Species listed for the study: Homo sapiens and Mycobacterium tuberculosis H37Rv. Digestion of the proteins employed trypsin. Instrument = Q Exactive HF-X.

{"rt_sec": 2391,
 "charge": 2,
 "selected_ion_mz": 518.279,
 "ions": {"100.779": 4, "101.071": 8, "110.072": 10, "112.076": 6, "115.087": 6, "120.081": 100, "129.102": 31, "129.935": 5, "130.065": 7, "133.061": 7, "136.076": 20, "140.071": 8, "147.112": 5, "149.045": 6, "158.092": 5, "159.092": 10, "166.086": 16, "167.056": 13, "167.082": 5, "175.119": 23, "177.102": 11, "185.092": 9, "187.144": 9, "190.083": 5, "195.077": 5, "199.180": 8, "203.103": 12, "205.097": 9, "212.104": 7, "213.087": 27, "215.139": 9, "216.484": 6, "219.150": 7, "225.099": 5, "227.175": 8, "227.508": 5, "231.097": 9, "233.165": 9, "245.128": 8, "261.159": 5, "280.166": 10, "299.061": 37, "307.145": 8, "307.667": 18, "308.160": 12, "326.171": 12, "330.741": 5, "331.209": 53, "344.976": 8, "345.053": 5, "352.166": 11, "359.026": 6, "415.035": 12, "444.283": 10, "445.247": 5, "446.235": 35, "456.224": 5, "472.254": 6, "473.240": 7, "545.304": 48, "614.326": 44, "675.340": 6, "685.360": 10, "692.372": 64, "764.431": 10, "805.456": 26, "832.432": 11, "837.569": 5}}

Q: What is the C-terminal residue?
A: R, that is, arginine.

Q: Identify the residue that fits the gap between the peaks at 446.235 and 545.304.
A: The match is valine (V): gap 99.069, residue mass 99.068.

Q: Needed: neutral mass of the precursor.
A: 1034.543 Da; that is (m/z − 1.00728) times 2.

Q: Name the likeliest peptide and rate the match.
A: ETLFVDGVR
Match confidence: firm
Runners-up: -

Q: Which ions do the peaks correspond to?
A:
120.08,F immonium
158.09,y(1)-NH3
175.12,y(1)
187.14,int(TL-CO)
203.10,a(2)
213.09,b(2)-H2O
215.14,int(TL)
231.10,b(2)
233.17,int(LF-CO)
261.16,int(LF)
326.17,b(3)-H2O
331.21,y(3)
445.25,y(8)-NH3²⁺
446.24,y(4)
473.24,b(4)-H2O
545.30,y(5)
675.34,y(6)-NH3
692.37,y(6)
805.46,y(7)

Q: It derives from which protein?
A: Conserved protein (Rv3205c, O05861, Mycobacterium tuberculosis), residues 64 to 72.

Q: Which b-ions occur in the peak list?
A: b2.

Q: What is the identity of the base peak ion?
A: m/z 120.081 corresponds to F immonium, i.e. the immonium ion of phenylalanine.

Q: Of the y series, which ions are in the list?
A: y1, y3, y4, y5, y6 and y7.